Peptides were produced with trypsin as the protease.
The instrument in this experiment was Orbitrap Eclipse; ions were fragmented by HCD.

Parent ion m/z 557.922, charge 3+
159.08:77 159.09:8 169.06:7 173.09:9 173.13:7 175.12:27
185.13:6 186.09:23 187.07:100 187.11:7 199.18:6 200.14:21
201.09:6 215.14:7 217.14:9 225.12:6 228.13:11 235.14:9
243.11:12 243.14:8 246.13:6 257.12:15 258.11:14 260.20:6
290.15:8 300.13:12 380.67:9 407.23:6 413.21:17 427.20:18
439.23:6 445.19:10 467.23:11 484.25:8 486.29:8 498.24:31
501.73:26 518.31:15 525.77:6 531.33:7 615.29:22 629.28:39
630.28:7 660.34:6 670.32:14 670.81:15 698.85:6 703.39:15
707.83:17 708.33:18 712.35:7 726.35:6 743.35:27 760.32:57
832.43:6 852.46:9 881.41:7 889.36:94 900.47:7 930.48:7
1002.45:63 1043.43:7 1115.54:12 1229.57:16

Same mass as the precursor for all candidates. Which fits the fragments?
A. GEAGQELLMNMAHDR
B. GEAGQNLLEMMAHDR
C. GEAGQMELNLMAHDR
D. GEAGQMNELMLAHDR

Choice B (GEAGQNLLEMMAHDR).

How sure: 0.99
Assignments:
y1	175.12
y2	290.15
y3	427.20
y4	498.24
y5	629.28
y6	760.32
y6 2+	380.67
y7	889.36
y7 2+	445.19
y8	1002.45
y8 2+	501.73
y9	1115.54
y10	1229.57
y10 2+	615.29
y12 2+	707.83
y13 2+	743.35
b2	187.07
b3	258.11
b7	670.32
y11-NH3 2+	670.81
b2-H2O	169.06
a2	159.08
EA-CO internal	173.09
GQ internal	186.09
NL-CO internal	200.14
EA internal	201.09
LE-CO internal	215.14
LE-H2O internal	225.12
NL internal	228.13
QN internal	243.11
LE internal	243.14
AGQ internal	257.12
GQN internal	300.13
GQNL internal	413.21
y12 2+ iso1	708.33